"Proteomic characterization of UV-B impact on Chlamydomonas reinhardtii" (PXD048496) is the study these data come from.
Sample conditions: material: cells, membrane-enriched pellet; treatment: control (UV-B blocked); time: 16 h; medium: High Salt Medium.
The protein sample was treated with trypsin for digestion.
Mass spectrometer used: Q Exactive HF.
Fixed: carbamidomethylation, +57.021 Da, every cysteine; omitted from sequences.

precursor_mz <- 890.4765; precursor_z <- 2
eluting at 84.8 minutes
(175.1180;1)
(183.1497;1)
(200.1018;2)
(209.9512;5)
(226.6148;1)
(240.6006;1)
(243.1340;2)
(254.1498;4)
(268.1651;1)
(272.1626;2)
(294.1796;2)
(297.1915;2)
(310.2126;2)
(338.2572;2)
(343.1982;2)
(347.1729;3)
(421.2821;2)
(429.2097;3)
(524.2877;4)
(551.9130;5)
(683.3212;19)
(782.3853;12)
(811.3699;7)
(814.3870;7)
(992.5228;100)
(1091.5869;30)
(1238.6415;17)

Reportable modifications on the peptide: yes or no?
No, none to report.

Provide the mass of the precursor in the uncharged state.
Take the m/z, subtract 1.00728, multiply what remains by 2, and you get 1778.938 Da.

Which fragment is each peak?
y2 294.1796
y6 683.3212
y7 782.3853
y9 992.5228
y10 1091.5869
y11 1238.6415
b3 272.1626
b4 343.1982
b3-H2O 254.1498
b6-H2O 524.2877
internal-AQ 200.1018
internal-VPI 310.2126
internal-QAF 347.1729

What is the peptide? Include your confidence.
1. GTIAQAFVPIVCGTAFK (prob. 0.99)

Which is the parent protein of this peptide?
Elongation factor G, chloroplastic (CHLRE_02g076250v5, A0A2K3E076), residues 326 to 342.